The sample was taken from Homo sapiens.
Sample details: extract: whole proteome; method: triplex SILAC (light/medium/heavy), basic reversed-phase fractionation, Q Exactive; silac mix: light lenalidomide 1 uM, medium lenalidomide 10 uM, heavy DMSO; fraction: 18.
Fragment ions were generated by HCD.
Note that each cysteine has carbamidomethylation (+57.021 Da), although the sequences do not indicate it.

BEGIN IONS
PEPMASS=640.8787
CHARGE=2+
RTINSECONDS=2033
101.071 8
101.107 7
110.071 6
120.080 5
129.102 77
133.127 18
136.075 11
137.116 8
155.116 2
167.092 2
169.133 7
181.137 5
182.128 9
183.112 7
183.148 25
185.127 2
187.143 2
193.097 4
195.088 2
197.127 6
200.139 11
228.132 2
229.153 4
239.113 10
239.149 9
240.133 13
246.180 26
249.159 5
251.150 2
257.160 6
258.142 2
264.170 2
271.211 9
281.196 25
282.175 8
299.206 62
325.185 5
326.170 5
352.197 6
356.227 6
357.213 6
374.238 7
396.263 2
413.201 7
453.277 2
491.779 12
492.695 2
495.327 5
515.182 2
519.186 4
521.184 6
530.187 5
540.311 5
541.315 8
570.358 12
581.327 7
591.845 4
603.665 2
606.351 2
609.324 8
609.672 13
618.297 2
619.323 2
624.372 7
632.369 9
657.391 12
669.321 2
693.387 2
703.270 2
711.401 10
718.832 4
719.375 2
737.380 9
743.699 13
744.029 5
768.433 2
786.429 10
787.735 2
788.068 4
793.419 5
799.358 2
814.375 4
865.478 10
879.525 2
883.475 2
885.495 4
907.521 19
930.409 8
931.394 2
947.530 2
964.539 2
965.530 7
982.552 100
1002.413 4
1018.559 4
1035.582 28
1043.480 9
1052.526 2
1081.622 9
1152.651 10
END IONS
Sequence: KAVPVESPVQKV
P(correct): 0.99
Lower-ranked matches: none found
PTMs: none
Calculated mass: 1279.7500 Da
Error: -5.6 ppm
Intensity explained: 57%
Source protein: Adenosine 3'-phospho 5'-phosphosulfate transporter 1 (SLC35B2, Q8TB61)
Measured neutral mass: 1279.743 Da
Peak assignments: 982.55 [y9], 299.21 [b3], 1035.58 [b10], 246.18 [y2], 281.20 [b3-H2O], 907.52 [b9], 570.36 [y5], 657.39 [y6], 491.78 [y9^2], 200.14 [b2], 711.40 [b7], 1152.65 [y11], 786.43 [y7], 182.13 [b2-H2O], 1081.62 [y10], 271.21 [a3], 632.37 [parent-NH3^2], 541.32 [y10^2], 101.07 [Q immonium], 609.32 [internal-PVESPV], 169.13 [internal-VP-CO], 374.24 [y3], 624.37 [b6], 101.11 [a1], 965.53 [y9-NH3], 413.20 [internal-PVES], 183.11 [b2-NH3], 257.16 [internal-QK], 357.21 [y3-NH3], 356.23 [y3-H2O], 197.13 [internal-VP], 325.19 [internal-PVQ], 326.17 [internal-PVE], 495.33 [b5], 229.15 [y2-NH3], 1018.56 [b10-NH3], 885.50 [y8], 453.28 [internal-PVQK], 228.13 [internal-VQ], 693.39 [b7-H2O], 396.26 [b4], 879.53 [a9], 964.54 [y9-H2O]